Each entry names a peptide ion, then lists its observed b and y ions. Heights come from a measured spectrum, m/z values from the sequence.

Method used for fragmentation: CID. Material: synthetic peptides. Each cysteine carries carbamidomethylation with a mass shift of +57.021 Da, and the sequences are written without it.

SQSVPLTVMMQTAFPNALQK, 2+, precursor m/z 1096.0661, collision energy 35
388.255 | 42 y3+
402.198 | 21 b4+
459.293 | 38 y4+
499.251 | 18 b5+
573.336 | 34 y5+
612.335 | 14 b6+
670.388 | 999 y6+
690.344 | 13 y12++
713.383 | 43 b7+
790.402 | 22 y14++
812.451 | 57 b8+
817.457 | 675 y7+
888.494 | 297 y8+
895.471 | 645 y16++
943.492 | 32 b9+
945.005 | 55 y17++
988.521 | 45 y18++
989.541 | 308 y9+
1052.550 | 148 y19++
1074.532 | 191 b10+
1117.600 | 170 y10+
1202.591 | 51 b11+
1248.641 | 212 y11+
1303.638 | 69 b12+
1374.676 | 96 b13+
1379.681 | 443 y12+
1478.749 | 126 y13+
1521.744 | 209 b14+
1579.797 | 77 y14+
1618.797 | 11 b15+
1692.881 | 12 y15+
1732.840 | 12 b16+
1789.934 | 405 y16+
1803.877 | 21 b17+
1916.961 | 29 b18+
1976.034 | 2 y18+

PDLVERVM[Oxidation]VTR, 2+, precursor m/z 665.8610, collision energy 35
213.087 | 11 b2+
276.167 | 16 y2+
311.173 | 10 y5++
326.171 | 26 b3+
375.235 | 30 y3+
389.224 | 64 y6++
405.229 | 23 b7++
425.239 | 27 b4+
478.747 | 21 b8++
503.279 | 12 y8++
522.270 | 18 y4+
528.281 | 253 b9++
554.282 | 72 b5+
559.821 | 999 y9++
578.805 | 30 b10++
617.335 | 54 y10++
621.339 | 94 y5+
710.383 | 12 b6+
777.440 | 49 y6+
809.452 | 14 b7+
906.483 | 15 y7+
956.487 | 92 b8+
1005.551 | 7 y8+
1055.555 | 20 b9+
1118.635 | 3 y9+
1156.603 | 57 b10+
1233.662 | 1 y10+

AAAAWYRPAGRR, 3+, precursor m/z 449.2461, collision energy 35
143.081 | 79 b2+
166.114 | 2 y2++
175.119 | 37 y1+
194.624 | 1 y3++
214.119 | 113 b3+
230.143 | 5 y4++
278.669 | 21 y5++
285.156 | 61 b4+
331.220 | 5 y2+
356.720 | 56 y6++
388.242 | 9 y3+
395.703 | 41 b7++
438.252 | 264 y7++
444.230 | 2 b8++
459.279 | 15 y4+
471.235 | 34 b5+
479.748 | 4 b9++
531.291 | 433 y8++
556.331 | 74 y5+
566.810 | 326 y9++
586.310 | 23 b11++
602.328 | 999 y10++
634.298 | 14 b6+
637.847 | 129 y11++
712.432 | 3 y6+
790.399 | 9 b7+
887.452 | 5 b8+
958.489 | 8 b9+
1015.511 | 1 b10+
1061.575 | 1 y8+